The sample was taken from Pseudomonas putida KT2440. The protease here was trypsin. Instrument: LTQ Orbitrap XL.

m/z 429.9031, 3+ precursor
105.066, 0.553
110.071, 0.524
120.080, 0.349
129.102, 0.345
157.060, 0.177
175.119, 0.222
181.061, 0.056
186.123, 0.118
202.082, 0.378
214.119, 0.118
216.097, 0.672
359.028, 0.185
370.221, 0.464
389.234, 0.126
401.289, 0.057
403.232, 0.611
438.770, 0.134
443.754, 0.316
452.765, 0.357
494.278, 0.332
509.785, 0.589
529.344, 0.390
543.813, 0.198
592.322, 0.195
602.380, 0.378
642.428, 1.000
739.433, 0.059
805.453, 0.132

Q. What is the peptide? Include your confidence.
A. SNVTFHWLRK
Est. probability: 99%

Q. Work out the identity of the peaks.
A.
ion	m/z
imm. H	110.071
y5^2	370.221
y4	602.380
b2	202.082
imm. F	120.080
y1-H2O	129.102
y7^2	494.278
y6^2	443.754
y8^2	543.813
y9-NH3^2	592.322
y5	739.433

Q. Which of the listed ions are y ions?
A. y4, y5, y6, y7 and y8.

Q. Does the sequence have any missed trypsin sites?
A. Uncut after R9; total 1.